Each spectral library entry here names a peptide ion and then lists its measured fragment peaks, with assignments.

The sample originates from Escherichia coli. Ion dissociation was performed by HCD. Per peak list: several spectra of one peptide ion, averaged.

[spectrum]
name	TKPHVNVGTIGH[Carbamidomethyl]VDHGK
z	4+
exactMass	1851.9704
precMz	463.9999
90.095 [5.4%],
93.045 [3.7%],
101.107 [2.1%] imm(K),
110.071 [65.6%] imm(H),
115.087 [2.8%],
122.071 [2.5%],
127.087 [3.3%],
129.102 [100.0%] y1-H2O,
130.086 [6.7%] y1-NH3,
136.076 [7.6%],
137.116 [5.5%],
138.066 [2.5%],
141.102 [8.2%],
147.113 [5.8%] y1,
155.118 [2.2%],
162.102 [4.7%],
164.118 [2.3%],
166.061 [14.4%],
167.055 [7.4%],
167.093 [20.5%],
169.097 [9.8%],
185.128 [2.5%],
186.124 [20.0%] y2-H2O,
187.108 [1.6%] y2-NH3,
187.144 [5.0%],
195.087 [10.2%],
195.113 [1.9%],
197.092 [3.4%],
198.124 [2.3%],
204.134 [13.2%] y2,
207.124 [10.2%],
209.139 [9.4%],
212.139 [3.2%] b2-H2O,
213.098 [2.6%],
214.155 [1.6%],
223.082 [1.8%],
224.114 [2.2%],
225.098 [1.7%],
225.134 [1.9%],
226.155 [1.9%],
230.150 [3.7%] b2,
235.119 [50.1%],
237.134 [7.1%],
252.109 [4.9%],
253.093 [5.5%],
266.161 [1.9%],
270.145 [5.2%],
292.140 [7.4%],
294.156 [4.8%],
310.114 [2.7%] int(DHG),
322.188 [3.6%],
323.182 [2.8%] y3-H2O,
333.167 [2.5%],
334.151 [2.2%],
334.187 [4.7%] int(PHV),
341.193 [15.2%] y3,
343.014 [2.5%],
352.161 [4.1%] int(VDH),
359.028 [10.4%],
360.028 [19.8%],
361.025 [23.3%],
363.213 [2.3%] int(KPH),
375.188 [3.3%] y6(2+),
379.172 [1.7%],
391.208 [12.1%],
398.214 [2.8%],
403.698 [2.4%] y7(2+),
420.235 [2.4%],
429.225 [3.8%],
431.086 [7.4%],
438.210 [1.8%] y4-H2O,
446.250 [3.7%] b4-H2O,
448.230 [6.9%] int(PHVN),
456.220 [6.3%] y4,
466.204 [4.2%] int(GH[Carbamidomethyl]VD),
505.251 [3.6%],
510.764 [1.7%] y9(2+),
513.241 [2.0%],
519.304 [1.7%],
521.283 [3.6%],
523.261 [1.9%],
530.270 [2.0%] y10-H2O(2+),
537.277 [2.3%] y5-H2O,
539.275 [2.9%] y10(2+),
546.241 [2.1%] int(H[Carbamidomethyl]VDH),
547.299 [2.8%] int(PHVNV),
555.288 [7.0%] y5,
576.325 [2.0%],
604.319 [3.3%] int(PHVNVG),
612.309 [2.1%],
687.356 [2.3%],
705.367 [2.2%],
737.357 [2.5%],
749.368 [8.6%] y6,
788.378 [2.2%] y7-H2O,
806.390 [8.8%] y7,
919.473 [2.2%] y8,
1020.520 [2.5%] y9,
1059.529 [1.9%] y10-H2O,
1077.542 [4.2%] y10
P(correct): 0.98